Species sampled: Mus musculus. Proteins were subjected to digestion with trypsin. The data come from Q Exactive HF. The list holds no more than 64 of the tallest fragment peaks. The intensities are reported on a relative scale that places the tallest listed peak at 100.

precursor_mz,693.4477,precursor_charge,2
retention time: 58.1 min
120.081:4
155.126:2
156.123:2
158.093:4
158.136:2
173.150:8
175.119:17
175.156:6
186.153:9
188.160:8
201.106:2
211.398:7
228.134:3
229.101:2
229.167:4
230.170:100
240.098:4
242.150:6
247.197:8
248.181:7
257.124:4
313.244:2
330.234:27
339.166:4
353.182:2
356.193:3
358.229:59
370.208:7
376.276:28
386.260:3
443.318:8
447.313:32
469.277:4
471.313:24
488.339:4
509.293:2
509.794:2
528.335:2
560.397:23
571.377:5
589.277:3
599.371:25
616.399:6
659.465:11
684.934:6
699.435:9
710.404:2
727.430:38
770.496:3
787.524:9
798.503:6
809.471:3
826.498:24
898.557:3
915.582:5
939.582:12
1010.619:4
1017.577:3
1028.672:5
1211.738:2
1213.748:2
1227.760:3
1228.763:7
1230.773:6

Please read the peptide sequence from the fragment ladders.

Precursor m/z 693.4477 at 2+ works out to 1384.881 Da neutral mass.

In the y series, reading runs from the C-terminus and begins at water plus a proton (19.018):
y1 376.276: +357.258 = K(+229.16)
y2 447.313: +71.037 = A
y3 560.397: +113.084 = L/I
y4 659.465: +99.068 = V
y5 787.524: +128.059 = Q
y6 915.582: +128.058 = Q
y7 1028.672: +113.090 = L/I
Step from the last y ion to MH+: 357.22 = Q with the terminal +229.16

b-ion series, N-terminus onward, starting at 1.007 (a proton):
b1 358.229: +357.222 = Q with the terminal +229.16
b2 471.313: +113.084 = L/I
b3 599.371: +128.058 = Q
b4 727.430: +128.059 = Q
b5 826.498: +99.068 = V
b6 939.582: +113.084 = L/I
b7 1010.619: +71.037 = A
From the last b ion to the whole peptide (MH+ - H2O): 357.26 = K(+229.16)

The peptide that matches is (+229.16)-QLQQVIAK(+229.16), with a calculated mass of 1384.881 Da. The mass differences alone cannot distinguish L from I.

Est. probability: 99%
Assigned peaks:
  228.134 internal QV
  230.170 intact tag
  242.150 internal LQ
  257.124 internal QQ
  330.234 y4²⁺
  356.193 internal QQV
  358.229 b1
  370.208 internal LQQ
  376.276 y1
  443.318 a2
  447.313 y2
  469.277 internal LQQV
  471.313 b2
  560.397 y3
  571.377 a3
  599.371 b3
  659.465 y4
  684.934 parent-NH3²⁺
  699.435 a4
  710.404 b4-NH3
  727.430 b4
  770.496 y5-NH3
  787.524 y5
  798.503 a5
  809.471 b5-NH3
  826.498 b5
  898.557 y6-NH3
  915.582 y6
  939.582 b6
  1010.619 b7
  1028.672 y7